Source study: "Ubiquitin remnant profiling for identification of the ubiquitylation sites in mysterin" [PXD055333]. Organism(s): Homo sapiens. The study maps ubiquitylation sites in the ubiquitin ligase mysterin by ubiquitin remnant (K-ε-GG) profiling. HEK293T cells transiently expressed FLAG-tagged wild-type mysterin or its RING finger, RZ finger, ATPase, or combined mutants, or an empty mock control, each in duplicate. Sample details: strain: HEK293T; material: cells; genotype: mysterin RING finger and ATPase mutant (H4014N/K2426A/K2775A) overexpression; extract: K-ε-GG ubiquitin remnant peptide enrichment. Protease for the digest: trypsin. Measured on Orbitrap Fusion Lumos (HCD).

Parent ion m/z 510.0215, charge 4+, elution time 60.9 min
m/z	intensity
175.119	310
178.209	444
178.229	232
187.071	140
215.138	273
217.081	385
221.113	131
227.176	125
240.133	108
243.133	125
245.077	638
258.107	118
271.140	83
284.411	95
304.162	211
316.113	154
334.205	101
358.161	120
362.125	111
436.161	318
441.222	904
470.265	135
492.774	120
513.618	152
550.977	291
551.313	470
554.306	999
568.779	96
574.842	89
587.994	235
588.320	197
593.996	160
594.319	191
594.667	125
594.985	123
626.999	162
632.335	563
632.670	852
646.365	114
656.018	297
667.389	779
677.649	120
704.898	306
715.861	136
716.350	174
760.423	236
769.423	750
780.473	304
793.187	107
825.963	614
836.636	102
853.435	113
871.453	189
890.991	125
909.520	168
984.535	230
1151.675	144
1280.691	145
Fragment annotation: y1 175.119, y2 304.162, y3 441.222, y3 2+ 221.113, y4 554.306, y5 667.389, y6 780.473, y7 909.520, y10 2+ 704.898, y10 3+ 470.265, y11 2+ 769.423, y12 2+ 825.963, y12 3+ 550.977, y13 3+ 593.996, y14 3+ 632.335, y15 3+ 656.018, b3 258.107, y11-H2O 2+ 760.423, int AD 187.071, int EI-CO 215.138, int DE-CO 217.081, int LL 227.176, int EI 243.133, int DE 245.077, int ADE 316.113, int DEI 358.161, y12 3+ M+1 551.313, y14 3+ M+1 632.670
Best hit: AADEIEK[GG]EKELLIHER (moderate, 65%); alternatively AADEIEKEK[GG]ELLIHER (very weak, 35%)
The site of the modification is ambiguous.